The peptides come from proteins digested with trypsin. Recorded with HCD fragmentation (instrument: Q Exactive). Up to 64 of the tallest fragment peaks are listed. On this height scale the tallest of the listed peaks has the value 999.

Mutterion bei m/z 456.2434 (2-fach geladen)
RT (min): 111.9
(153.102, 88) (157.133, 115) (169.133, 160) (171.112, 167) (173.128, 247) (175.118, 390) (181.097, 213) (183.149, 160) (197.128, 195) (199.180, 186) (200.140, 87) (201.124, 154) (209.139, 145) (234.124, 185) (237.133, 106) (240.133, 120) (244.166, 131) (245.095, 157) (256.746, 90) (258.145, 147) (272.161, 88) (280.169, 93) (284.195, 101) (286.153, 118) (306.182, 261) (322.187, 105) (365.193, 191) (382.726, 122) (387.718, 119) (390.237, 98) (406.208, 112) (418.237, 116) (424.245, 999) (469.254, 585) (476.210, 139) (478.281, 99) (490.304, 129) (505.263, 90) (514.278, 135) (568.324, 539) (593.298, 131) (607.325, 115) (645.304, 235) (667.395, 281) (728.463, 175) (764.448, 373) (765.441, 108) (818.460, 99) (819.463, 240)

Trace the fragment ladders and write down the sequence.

Converting the precursor at m/z 456.2434 (2+) to neutral mass gives 910.472 Da.

Take water plus a proton (19.018) as the start and read the y series from the C-terminus:
y1 175.118: +156.100 = R
y2 322.187: +147.069 = F
y3 469.254: +147.067 = F
y4 568.324: +99.070 = V
y5 667.395: +99.071 = V
y6 764.448: +97.053 = P
Step from the last y ion to MH+: 147.03 = M(+15.99)

M(ox)PVVFFR matches; calculated mass 910.473 Da.

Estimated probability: 99%
Assignments:
mz,ion
424.25,precursor-CH4SO 2+
469.25,y3
568.32,y4
175.12,y1
764.45,y6
667.40,y5
181.10,b2-CH4SO
245.10,b2
382.73,y6 2+
322.19,y2